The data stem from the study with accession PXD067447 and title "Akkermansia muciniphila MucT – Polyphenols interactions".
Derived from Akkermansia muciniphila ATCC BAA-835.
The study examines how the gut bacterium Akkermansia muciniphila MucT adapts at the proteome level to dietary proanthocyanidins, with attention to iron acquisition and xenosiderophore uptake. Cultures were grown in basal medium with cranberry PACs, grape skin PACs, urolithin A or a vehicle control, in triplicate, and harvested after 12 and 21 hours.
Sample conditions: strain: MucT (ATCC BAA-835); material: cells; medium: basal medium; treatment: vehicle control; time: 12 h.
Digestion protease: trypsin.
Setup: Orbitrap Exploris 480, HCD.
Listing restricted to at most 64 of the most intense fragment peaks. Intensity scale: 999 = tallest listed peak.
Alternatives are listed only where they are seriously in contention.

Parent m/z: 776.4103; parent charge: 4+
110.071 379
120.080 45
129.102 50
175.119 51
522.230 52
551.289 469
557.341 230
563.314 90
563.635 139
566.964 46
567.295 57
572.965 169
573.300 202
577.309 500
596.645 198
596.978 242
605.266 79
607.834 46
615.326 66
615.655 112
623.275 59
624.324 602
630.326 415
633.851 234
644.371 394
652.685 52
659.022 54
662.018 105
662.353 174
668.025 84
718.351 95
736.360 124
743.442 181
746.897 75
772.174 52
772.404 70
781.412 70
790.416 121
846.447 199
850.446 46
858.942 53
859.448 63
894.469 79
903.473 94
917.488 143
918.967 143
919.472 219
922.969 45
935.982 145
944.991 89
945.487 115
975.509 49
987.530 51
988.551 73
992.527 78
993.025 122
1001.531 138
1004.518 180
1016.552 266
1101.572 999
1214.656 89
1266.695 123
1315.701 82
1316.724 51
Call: ARGVSLFDGLHIPESHATLPSC(pam)VSPATIR, 90%
Modified residues: propionamide on C22
Formula: C136H220N40O41S
Monoisotopic mass: 3101.6080 Da
Mass error: +1.3 ppm
Intensity explained: 78%
Organism: Akkermansia muciniphila
Precursor neutral mass: 3101.612 Da
Stretches of unproven order: A1-D8, P13-E14, P25-I28
Annotation:
110.071 379 imm H
120.080 45 imm F
129.102 50 ?
175.119 51 y1
522.230 52 PESHA internal
551.289 469 y10++
557.341 230 y5
563.314 90 ?
563.635 139 ?
566.964 46 ?
567.295 57 ?
572.965 169 b16+++
573.300 202 b16+++ iso1
577.309 500 b11++
596.645 198 b17+++
596.978 242 b17+++ iso1
605.266 79 ?
607.834 46 y11++
615.326 66 ?
615.655 112 ?
623.275 59 PESHAT internal
624.324 602 ?
630.326 415 b18+++
633.851 234 b12++
644.371 394 y6
652.685 52 ?
659.022 54 ?
662.018 105 ?
662.353 174 ?
668.025 84 b19+++
718.351 95 ?
736.360 124 ?
743.442 181 y7
746.897 75 b14++
772.174 52 ?
772.404 70 ?
781.412 70 b15-H2O++
790.416 121 b15++
846.447 199 b8
850.446 46 ?
858.942 53 b16++
859.448 63 b16++ iso1
894.469 79 b17++
903.473 94 b9
917.488 143 y8
918.967 143 y17++
919.472 219 y17++ iso1
922.969 45 ?
935.982 145 b18-H2O++
944.991 89 b18++
945.487 115 b18++ iso1
975.509 49 y18++
987.530 51 ?
988.551 73 a10
992.527 78 b19-H2O++
993.025 122 b19-H2O++ iso1
1001.531 138 b19++
1004.518 180 y9
1016.552 266 b10
1101.572 999 y10
1214.656 89 y11
1266.695 123 b12
1315.701 82 y12
1316.724 51 ?